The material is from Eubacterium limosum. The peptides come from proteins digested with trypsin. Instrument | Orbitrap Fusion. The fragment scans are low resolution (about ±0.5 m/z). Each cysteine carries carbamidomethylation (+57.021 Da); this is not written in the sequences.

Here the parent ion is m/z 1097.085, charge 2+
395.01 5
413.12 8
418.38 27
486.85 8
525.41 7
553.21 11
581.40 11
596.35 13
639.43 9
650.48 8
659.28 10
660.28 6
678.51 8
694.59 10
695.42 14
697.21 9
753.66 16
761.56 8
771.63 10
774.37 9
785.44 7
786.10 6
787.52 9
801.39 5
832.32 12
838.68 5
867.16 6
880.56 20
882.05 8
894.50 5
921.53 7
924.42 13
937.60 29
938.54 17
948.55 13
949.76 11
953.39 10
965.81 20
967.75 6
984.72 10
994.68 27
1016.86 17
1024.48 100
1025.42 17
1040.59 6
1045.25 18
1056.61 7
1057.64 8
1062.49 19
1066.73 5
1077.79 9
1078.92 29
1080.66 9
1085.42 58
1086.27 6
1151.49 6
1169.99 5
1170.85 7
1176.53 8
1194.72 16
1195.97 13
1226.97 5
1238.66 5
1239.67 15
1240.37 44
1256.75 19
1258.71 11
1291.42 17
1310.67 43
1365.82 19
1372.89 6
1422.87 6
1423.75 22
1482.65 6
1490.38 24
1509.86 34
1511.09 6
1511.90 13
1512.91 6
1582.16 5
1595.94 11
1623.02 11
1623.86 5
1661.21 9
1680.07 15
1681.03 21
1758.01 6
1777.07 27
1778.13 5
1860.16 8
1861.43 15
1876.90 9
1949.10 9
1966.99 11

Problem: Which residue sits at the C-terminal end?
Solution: Lysine (K)

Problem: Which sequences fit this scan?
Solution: {"IIASEGISLDVASGGELYTAVK": "99%"}

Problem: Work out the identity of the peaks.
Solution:
- 418.38: y4
- 581.40: y5
- 694.59: y6
- 880.56: y8
- 937.60: y9
- 1024.48: y10
- 1194.72: y12
- 1422.87: y14
- 1509.86: y15
- 1623.02: y16
- 1680.07: y17
- 948.55: y19++
- 1966.99: y20
- 1040.59: y21++
- 771.63: b8
- 1256.75: b13
- 1876.90: b19
- 1949.10: y20-H2O
- 1080.66: b11-H2O
- 1238.66: b13-H2O
- 1758.01: b18-H2O
- 938.54: y9 M+1
- 1025.42: y10 M+1
- 1623.86: y16 M+1

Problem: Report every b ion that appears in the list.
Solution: b8, b13 and b19.

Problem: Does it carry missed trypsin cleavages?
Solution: There are none.

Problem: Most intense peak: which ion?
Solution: m/z 1024.48 is y10: the last 10 residues (SGGELYTAVK), charge 1+.